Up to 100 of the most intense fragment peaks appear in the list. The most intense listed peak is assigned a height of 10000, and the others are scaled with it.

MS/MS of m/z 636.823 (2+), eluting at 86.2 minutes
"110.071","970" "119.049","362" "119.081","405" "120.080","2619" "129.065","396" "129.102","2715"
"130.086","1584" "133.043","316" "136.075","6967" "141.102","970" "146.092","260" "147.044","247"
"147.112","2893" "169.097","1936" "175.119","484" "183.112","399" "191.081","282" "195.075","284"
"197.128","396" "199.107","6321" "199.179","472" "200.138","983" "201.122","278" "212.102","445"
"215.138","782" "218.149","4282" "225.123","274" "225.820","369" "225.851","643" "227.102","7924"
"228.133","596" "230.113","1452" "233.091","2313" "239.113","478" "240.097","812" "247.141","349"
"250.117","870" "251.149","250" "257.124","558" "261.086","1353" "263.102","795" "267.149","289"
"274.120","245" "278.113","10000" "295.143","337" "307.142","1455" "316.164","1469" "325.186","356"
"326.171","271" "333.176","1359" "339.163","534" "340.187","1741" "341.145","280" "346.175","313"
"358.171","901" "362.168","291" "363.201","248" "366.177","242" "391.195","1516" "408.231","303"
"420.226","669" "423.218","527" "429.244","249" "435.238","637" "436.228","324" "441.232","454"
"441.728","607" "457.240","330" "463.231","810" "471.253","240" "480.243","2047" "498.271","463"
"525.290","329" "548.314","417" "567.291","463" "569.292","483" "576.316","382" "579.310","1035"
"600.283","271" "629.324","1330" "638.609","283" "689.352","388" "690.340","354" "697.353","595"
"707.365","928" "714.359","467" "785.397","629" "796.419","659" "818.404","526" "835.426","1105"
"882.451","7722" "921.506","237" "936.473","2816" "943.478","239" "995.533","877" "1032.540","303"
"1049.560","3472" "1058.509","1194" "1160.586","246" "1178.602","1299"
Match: YNIPAFFLC[Carbamidomethyl]K
Confidence: high, 99%
Precursor neutral mass: 1271.631 Da
Specificity: one end was not made by the enzyme
Fragment assignments: imm(F) at 120.080, y(1)-H2O at 129.102, y(1)-NH3 at 130.086, imm(C(cam)) at 133.043, imm(Y) at 136.075, y(1) at 147.112, a(2) at 250.117, b(2)-NH3 at 261.086, b(2) at 278.113, y(2) at 307.142, int PAF at 316.164, int NIP at 325.186, a(3) at 363.201, int AFF at 366.177, b(3) at 391.195, y(3) at 420.226, int IPAF at 429.244, y(7)²⁺ at 441.728, int PAFF at 463.231, y(8)²⁺ at 498.271, y(4) at 567.291, int PAFFL at 576.316, y(5) at 714.359, y(6) at 785.397, y(7) at 882.451, y(8) at 995.533

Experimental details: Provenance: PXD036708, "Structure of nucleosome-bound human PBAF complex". Organism: Homo sapiens. The sample: strain: Expi293F; material: purified recombinant PBAF complex bound to acetylated nucleosome; treatment: DSS cross-linking with ADP-BeF3. Proteolysis was carried out with trypsin. Data were collected with HCD fragmentation on Q Exactive.